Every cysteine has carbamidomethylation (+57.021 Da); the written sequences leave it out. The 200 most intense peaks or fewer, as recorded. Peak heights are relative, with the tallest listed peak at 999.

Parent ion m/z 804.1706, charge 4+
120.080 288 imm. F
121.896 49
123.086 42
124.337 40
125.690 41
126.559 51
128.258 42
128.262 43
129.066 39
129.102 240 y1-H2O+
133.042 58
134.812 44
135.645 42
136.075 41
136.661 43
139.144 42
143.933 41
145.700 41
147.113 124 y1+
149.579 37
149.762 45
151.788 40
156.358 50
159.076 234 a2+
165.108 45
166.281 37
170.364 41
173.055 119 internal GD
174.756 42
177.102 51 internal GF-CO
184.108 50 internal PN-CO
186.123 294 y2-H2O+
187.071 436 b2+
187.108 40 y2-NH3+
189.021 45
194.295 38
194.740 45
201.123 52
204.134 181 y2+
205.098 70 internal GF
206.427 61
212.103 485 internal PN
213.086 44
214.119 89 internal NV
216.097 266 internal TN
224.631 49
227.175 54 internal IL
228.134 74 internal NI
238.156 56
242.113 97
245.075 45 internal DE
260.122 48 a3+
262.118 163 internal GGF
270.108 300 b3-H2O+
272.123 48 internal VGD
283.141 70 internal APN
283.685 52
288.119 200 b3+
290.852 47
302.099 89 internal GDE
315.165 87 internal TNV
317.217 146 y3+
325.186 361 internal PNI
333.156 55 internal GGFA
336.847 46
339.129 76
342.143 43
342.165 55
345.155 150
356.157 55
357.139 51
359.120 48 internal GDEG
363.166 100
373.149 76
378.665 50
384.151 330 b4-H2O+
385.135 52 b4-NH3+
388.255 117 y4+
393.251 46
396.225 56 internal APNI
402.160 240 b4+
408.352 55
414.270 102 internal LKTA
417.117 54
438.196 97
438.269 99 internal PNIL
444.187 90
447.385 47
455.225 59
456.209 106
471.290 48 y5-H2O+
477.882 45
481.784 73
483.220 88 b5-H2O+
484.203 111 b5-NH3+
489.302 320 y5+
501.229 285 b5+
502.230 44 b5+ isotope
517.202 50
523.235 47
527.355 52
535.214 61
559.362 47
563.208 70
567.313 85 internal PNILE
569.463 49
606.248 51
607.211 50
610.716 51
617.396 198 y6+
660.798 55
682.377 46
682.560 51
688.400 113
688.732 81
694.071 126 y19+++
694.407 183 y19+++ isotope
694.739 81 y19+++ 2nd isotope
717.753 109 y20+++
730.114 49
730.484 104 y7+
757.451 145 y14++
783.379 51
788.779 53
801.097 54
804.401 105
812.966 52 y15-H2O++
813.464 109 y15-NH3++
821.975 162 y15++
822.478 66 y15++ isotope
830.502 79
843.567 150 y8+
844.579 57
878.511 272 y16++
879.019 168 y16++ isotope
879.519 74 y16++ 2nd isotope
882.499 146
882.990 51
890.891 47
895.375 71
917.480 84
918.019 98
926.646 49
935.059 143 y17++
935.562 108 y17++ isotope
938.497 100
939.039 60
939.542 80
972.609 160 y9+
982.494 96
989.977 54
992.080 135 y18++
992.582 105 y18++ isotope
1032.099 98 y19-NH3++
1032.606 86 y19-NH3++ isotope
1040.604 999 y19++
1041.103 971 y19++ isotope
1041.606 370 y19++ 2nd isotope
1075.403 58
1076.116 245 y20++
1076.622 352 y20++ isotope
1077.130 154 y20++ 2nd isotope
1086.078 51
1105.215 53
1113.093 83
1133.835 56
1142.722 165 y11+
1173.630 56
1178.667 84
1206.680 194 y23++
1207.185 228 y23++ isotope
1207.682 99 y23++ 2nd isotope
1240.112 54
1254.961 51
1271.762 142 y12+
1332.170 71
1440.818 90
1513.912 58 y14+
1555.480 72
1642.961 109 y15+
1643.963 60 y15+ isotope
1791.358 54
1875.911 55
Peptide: DATNVGDEGGFAPNILENKEGLELLKTAIGK, probability 99%
Modifications: none; Elemental formula: C140H229N37O49; Mass error: -1.0 ppm; Bond coverage: 23 of 30; Source protein: Alpha-enolase (ENO1, P06733); Position in protein: 203-233

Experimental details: Derived from Homo sapiens. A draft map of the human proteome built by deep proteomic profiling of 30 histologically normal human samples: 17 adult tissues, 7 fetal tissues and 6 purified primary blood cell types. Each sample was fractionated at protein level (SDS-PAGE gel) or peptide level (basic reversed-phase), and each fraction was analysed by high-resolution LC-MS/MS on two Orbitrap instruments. Conditions of this sample: clinical group: histologically normal; time: fetal; material: ovary; extract: basic reversed-phase peptide fractionation; method: basic reversed-phase fractionation, LTQ Orbitrap Elite; fraction: 01. Peptides were generated by digestion with trypsin. Spectra were acquired by HCD fragmentation.